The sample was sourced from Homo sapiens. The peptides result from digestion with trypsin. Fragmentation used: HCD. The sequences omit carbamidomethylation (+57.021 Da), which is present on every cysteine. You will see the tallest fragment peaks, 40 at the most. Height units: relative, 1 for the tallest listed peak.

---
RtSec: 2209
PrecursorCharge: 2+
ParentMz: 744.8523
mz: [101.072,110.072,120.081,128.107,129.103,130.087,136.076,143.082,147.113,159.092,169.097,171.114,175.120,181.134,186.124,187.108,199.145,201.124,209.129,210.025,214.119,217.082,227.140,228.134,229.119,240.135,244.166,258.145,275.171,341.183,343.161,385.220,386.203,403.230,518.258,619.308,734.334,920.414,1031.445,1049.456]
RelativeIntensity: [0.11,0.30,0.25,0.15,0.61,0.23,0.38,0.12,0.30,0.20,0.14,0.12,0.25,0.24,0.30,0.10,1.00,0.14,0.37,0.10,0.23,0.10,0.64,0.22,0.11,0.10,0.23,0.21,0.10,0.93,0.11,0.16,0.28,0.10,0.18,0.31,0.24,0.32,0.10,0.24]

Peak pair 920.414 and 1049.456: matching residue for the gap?
The gap is 129.042, which matches glutamate (E), residue mass 129.043.

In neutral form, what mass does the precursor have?
Using (m/z − 1.00728) × 2, the mass is 1487.690 Da.

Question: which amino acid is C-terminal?
Lysine (K)

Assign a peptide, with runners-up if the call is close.
[+42.0106]-ALNVEWDTDQQK
Est. probability: 99%

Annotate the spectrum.
101.072 Q immonium; 129.103 y1-H2O; 130.087 y1-NH3; 147.113 y1; 159.092 W immonium; 186.124 int(NV-CO); 199.145 a2; 201.124 int(VE-CO); 209.129 b2-H2O; 214.119 int(NV); 217.082 int(DT); 227.140 b2; 228.134 int(LN); 229.119 int(VE); 258.145 y2-NH3; 275.171 y2; 341.183 b3; 343.161 int(NVE); 385.220 y3-H2O; 386.203 y3-NH3; 403.230 y3; 518.258 y4; 619.308 y5; 734.334 y6; 920.414 y7; 1031.445 y8-H2O; 1049.456 y8

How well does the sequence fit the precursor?
Error +0.5 ppm vs. calculated m/z 744.8519.

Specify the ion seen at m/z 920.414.
That peak, m/z 920.414, is y7: the last 7 residues (WDTDQQK), charge 1+.